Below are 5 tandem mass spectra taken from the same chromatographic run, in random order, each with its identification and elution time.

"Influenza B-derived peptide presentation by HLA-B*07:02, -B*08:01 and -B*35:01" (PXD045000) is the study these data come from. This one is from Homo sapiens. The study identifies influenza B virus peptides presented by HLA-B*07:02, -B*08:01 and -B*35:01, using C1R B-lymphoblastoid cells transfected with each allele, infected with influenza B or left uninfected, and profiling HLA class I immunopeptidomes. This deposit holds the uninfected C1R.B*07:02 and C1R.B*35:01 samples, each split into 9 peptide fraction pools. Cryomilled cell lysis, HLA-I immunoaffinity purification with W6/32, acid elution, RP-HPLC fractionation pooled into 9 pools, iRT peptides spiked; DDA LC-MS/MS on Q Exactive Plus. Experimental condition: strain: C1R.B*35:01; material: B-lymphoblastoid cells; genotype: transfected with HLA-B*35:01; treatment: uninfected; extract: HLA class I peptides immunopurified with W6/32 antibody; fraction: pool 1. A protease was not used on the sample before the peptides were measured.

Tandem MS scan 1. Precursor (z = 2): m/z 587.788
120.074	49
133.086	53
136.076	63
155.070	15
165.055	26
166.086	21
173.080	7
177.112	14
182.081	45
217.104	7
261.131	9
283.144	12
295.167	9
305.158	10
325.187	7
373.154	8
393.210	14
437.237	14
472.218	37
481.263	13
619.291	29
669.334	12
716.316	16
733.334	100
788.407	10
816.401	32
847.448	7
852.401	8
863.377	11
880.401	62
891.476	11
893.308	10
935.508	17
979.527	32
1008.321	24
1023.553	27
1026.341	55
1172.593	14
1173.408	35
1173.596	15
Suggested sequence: M[+15.9949]PQVFNFLY
Posterior probability: 99%
Interpreted peaks: {"136.076": "imm. Y", "182.081": "y1", "295.167": "y2", "325.187": "PQV internal", "373.154": "b3", "472.218": "b4", "619.291": "b5", "669.334": "b6-64", "733.334": "b6", "816.401": "b7-64", "852.401": "a7", "863.377": "b7-17", "880.401": "b7"}
Elution time: 75.7 minutes

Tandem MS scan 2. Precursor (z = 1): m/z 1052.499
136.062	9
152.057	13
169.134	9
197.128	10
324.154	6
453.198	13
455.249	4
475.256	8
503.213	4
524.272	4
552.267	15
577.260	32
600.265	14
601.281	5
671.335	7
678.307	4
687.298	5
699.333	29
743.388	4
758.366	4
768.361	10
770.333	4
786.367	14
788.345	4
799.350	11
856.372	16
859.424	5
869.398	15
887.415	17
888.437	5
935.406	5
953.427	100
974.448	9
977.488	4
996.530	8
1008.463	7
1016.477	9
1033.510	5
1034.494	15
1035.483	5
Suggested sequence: VPPEEFSTF
Posterior probability: 99%
Interpreted peaks: {"169.134": "a2", "197.128": "b2", "324.154": "PPE internal", "453.198": "PPEE internal", "503.213": "PEEF internal", "524.272": "a5", "552.267": "b5", "600.265": "PPEEF internal", "687.298": "PPEEFS internal", "699.333": "b6", "758.366": "a7", "768.361": "b7-18", "786.367": "b7", "856.372": "y7", "859.424": "a8", "869.398": "b8-18", "887.415": "b8", "935.406": "y8-18", "953.427": "y8"}
Elution time: 61.1 minutes

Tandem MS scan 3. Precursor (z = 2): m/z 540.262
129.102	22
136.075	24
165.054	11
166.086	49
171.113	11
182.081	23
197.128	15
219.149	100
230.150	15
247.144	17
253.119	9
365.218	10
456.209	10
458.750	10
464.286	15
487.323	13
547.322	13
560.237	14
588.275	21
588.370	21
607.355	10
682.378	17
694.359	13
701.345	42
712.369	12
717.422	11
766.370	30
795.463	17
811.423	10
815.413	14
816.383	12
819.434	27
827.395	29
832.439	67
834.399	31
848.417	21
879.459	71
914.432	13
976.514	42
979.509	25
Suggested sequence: VPAPVTM[+15.9949]DSF
Posterior probability: 98%
Interpreted peaks: {"166.086": "y1", "197.128": "b2", "253.119": "y2", "365.218": "b4", "464.286": "b5", "547.322": "b6-18", "694.359": "b7-18", "712.369": "b7", "827.395": "b8", "914.432": "b9"}
Elution time: 50.4 minutes

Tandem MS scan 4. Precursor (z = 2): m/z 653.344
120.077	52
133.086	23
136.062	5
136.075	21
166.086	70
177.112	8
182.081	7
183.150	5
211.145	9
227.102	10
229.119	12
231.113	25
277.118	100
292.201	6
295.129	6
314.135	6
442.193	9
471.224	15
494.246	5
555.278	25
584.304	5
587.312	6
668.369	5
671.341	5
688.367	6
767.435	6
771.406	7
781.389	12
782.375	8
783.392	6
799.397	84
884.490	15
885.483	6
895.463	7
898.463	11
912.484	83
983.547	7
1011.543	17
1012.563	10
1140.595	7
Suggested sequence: LPFPESQLVEF
Posterior probability: 99%
Interpreted peaks: {"166.086": "y1", "183.150": "a2", "211.145": "b2", "227.102": "PE internal", "229.119": "VE internal", "277.118": "y2-18", "295.129": "y2", "314.135": "PES internal", "442.193": "PESQ internal", "471.224": "PFPE internal", "555.278": "PESQL internal", "584.304": "b5", "671.341": "b6", "771.406": "a7", "781.389": "b7-18", "782.375": "b7-17", "799.397": "b7", "884.490": "a8", "895.463": "b8-17", "912.484": "b8", "1011.543": "b9", "1140.595": "b10"}
Elution time: 76.5 minutes

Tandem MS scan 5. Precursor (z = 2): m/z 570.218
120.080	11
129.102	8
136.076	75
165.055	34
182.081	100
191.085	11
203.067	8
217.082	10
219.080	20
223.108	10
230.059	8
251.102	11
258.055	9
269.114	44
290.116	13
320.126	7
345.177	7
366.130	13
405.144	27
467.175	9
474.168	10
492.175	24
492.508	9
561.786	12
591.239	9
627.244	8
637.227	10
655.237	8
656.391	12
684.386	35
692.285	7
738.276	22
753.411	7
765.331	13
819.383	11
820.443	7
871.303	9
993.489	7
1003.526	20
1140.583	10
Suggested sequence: M[+15.9949]AADSYTDSY
Posterior probability: 99%
Interpreted peaks: {"136.076": "imm. Y", "182.081": "y1", "191.085": "a2", "203.067": "DS internal", "217.082": "TD internal", "219.080": "b2", "251.102": "y2-18", "269.114": "y2", "290.116": "b3", "366.130": "y3-18", "405.144": "b4", "467.175": "y4-18", "474.168": "b5-18", "492.175": "b5", "591.239": "b6-64", "627.244": "a6", "637.227": "b6-18", "655.237": "b6", "692.285": "b7-64", "738.276": "b7-18"}
Elution time: 37.4 minutes